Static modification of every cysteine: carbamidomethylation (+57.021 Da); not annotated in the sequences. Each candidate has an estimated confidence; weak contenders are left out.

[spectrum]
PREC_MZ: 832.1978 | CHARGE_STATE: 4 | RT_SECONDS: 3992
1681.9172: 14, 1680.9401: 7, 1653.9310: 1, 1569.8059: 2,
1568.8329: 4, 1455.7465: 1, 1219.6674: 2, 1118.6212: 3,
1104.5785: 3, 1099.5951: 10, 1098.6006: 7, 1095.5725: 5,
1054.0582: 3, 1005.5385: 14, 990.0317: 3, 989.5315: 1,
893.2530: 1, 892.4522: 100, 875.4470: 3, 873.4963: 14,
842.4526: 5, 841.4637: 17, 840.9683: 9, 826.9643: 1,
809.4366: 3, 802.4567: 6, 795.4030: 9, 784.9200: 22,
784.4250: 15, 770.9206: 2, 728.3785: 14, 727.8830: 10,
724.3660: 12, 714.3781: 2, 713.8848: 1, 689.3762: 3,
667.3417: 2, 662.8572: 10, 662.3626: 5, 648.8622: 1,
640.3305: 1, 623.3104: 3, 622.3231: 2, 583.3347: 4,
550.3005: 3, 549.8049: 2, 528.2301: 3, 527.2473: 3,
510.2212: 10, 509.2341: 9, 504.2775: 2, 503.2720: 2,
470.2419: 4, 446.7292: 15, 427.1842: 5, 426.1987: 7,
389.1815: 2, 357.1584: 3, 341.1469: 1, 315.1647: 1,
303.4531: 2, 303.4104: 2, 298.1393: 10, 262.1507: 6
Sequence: ILTHSHIAPQPQMLIPAEQTLLPAGYIESR selected as M+1, very likely, 90%
Formula: C150H242N40O43S | Monoisotopic mass: 3323.7700 Da | Intensity explained: 77% | Backbone bonds with an ion: 18 of 29
Peak identities: y2 262.1507, y4 504.2775, y5 667.3417, y6 724.3660, y7 795.4030, y8 892.4522, y8 2+ 446.7292, y9 1005.5385, y9 2+ 503.2720, y10 1118.6212, y11 1219.6674, b6 689.3762, b7 802.4567, b8 873.4963, b10 1098.6006, b10 2+ 549.8049, b12 2+ 662.3626, b13 2+ 727.8830, b14 2+ 784.4250, b15 1680.9401, b15 2+ 840.9683, b18 2+ 989.5315, b20-NH3 2+ 1095.5725, internal PAE 298.1393, internal PQM 357.1584, internal PAGY 389.1815, internal PAEQ 426.1987, internal PQML 470.2419, internal PAEQT 527.2473, internal PAEQTL 640.3305, b13 2+ 13C 728.3785, b14 2+ 13C 784.9200, b15 2+ 13C 841.4637, b18 2+ 13C 990.0317, b10 13C 1099.5951

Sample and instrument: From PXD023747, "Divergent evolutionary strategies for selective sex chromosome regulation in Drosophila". Source species: Drosophila virilis. FLAG pull-down; on-bead trypsin digestion, reduction, alkylation, desalting; Ultimate 3000 nanoLC, 15 cm ReproSil C18-AQ column, 50-min acetonitrile gradient; Q Exactive HF, data-dependent top-10 acquisition, label-free. Conditions of this sample: treatment: FLAG pull-down of MSL2vir-FLAG; extract: anti-FLAG affinity purification, on-bead tryptic digest. Proteins were proteolysed with trypsin. Instrument used: Q Exactive HF. Fragmentation used: HCD.